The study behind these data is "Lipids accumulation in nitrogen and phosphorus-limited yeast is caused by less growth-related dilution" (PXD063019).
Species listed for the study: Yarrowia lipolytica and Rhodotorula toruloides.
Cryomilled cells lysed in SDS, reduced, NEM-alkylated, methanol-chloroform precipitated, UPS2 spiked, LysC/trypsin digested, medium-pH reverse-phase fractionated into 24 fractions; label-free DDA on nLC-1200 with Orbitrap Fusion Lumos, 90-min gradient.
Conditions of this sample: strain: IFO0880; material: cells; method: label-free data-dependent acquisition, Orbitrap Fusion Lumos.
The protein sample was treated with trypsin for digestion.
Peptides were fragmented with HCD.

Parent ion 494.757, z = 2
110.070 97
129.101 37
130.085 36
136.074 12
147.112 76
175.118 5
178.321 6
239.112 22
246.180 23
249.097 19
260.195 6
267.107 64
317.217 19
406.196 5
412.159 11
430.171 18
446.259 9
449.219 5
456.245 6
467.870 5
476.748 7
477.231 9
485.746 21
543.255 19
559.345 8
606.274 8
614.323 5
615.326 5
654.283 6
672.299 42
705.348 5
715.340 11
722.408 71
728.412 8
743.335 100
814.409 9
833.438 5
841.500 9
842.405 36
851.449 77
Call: HEYLEAVK
Confidence: very high, 99%
Elemental formula: C45H69N11O14
Calculated mass: 987.5025 Da
Cleavages seen: 7 of 7
Order not shown by the fragments: none
Marked peaks: imm. H at 110.070; y1-H2O at 129.101; y1-NH3 at 130.085; imm. Y at 136.074; y1 at 147.112; a2 at 239.112; y2 at 246.180; b2-H2O at 249.097; b2 at 267.107; y3 at 317.217; internal EYL at 406.196; b3-H2O at 412.159; b3 at 430.171; y4 at 446.259; internal YLEA at 477.231; b4 at 543.255; y5 at 559.345; b5-H2O at 654.283; b5 at 672.299; a6 at 715.340; y6 at 722.408; b6 at 743.335; a7 at 814.409; y7-H2O at 833.438; b7 at 842.405; y7 at 851.449